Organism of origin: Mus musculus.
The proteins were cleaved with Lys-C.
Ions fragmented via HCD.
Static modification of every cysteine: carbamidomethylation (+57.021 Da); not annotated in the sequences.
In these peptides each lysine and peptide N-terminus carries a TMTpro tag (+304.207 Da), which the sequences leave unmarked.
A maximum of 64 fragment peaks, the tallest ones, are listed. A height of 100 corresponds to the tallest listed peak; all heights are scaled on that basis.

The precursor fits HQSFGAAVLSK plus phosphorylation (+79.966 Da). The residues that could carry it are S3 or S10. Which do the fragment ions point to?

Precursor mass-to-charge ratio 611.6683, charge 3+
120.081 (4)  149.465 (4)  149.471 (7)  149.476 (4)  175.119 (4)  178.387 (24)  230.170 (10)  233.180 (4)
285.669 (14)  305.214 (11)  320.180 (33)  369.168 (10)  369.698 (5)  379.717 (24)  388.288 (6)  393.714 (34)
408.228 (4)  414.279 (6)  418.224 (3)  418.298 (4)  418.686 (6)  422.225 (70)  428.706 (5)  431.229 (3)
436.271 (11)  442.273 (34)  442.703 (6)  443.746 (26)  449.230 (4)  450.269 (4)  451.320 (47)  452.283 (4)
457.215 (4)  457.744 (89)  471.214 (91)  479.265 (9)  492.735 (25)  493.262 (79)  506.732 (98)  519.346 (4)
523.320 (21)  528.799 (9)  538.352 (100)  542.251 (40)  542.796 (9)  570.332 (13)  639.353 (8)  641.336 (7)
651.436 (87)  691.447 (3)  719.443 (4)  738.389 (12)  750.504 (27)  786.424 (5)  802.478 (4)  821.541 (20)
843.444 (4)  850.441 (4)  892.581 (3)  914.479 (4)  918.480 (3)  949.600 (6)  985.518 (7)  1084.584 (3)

The modified residue is S3: HQS(+79.97)FGAAVLSK. Ion(s) b5++ at 471.214, b6++ at 506.732 and y2+ at 538.352: match for S3, no match for S10.

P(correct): 0.99
Assigned peaks: 538.352 y2+, 506.732 b6++, 471.214 b5++, 457.744 b6-H3PO4++, 651.436 y3+, 493.262 b7-H3PO4++, 422.225 b5-H3PO4++, 451.320 y1+, 542.251 b7++, 393.714 b4-H3PO4++, 442.273 b1+, 320.180 b3-H3PO4++, 750.504 y4+, 821.541 y5+, 285.669 b2++, 570.332 b2+, 305.214 whole tag, 369.168 b3++, 542.796 b8-H3PO4++, 639.353 b3-H3PO4+, 985.518 b7-H3PO4+, 442.703 b4++, 414.279 a1+, 949.600 y7+, 786.424 b4-H3PO4+, 120.081 imm(F), 914.479 b6-H3PO4+, 843.444 b5-H3PO4+, 892.581 y6+, 1084.584 b8-H3PO4+